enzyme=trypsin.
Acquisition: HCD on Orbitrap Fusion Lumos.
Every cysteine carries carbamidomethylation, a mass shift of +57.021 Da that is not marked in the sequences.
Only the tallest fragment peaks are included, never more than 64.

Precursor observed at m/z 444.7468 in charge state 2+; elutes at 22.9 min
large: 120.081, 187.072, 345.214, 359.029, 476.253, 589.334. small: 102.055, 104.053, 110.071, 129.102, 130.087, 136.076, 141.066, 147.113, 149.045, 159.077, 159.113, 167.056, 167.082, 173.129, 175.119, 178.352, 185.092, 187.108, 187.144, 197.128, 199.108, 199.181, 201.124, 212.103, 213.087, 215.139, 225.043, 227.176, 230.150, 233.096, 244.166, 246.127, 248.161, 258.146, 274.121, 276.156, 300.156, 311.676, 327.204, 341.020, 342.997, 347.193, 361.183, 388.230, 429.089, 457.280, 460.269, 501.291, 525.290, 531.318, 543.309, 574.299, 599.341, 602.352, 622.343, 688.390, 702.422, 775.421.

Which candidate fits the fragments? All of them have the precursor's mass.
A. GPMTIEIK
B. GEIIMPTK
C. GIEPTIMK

Option B. For the b and y ions, the match counts are 1 for A, 8 for B and 3 for C.

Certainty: secure
Interpreted peaks: 345.214: y3+, 476.253: y4+, 589.334: y5+, 187.072: b2+, 159.077: a2+, 129.102: y1-H2O+, 147.113: y1+, 702.422: y6+, 300.156: b3+, 248.161: y2+, 130.087: y1-NH3+, 102.055: immonium E, 327.204: y3-H2O+, 230.150: y2-H2O+, 104.053: immonium M